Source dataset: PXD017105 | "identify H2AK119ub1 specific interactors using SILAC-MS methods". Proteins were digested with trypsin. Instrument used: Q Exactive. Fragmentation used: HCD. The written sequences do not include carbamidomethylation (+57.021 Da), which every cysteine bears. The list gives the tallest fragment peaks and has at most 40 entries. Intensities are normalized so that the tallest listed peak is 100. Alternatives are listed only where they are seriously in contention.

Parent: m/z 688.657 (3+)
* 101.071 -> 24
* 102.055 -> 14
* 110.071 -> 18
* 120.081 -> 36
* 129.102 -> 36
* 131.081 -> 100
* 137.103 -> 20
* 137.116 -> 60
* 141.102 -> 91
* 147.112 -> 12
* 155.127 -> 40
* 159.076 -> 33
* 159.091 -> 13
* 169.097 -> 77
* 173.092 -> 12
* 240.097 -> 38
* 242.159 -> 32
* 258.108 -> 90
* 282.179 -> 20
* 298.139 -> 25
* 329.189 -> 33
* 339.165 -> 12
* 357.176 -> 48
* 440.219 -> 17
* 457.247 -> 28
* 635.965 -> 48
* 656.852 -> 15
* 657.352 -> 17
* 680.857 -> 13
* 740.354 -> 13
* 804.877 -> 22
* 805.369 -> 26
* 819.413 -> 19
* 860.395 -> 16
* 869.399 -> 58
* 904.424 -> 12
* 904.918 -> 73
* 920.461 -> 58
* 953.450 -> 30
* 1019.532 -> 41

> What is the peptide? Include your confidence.
1) SAPAEEQLR(+10)GPCWDQSSK(+8): confident

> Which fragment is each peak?
131.08 → a2
904.92 → y15(2+)
137.12 → y1-18
869.40 → y14(2+)
635.97 → y16(3+)
155.13 → y1
329.19 → y3
159.08 → b2
242.16 → y2
953.45 → y16(2+)
457.25 → y4
298.14 → internal-PAE
101.07 → Q immonium
804.88 → y13(2+)
440.22 → y4-17
860.40 → y14-18(2+)
102.06 → E immonium
740.35 → y12(2+)
159.09 → W immonium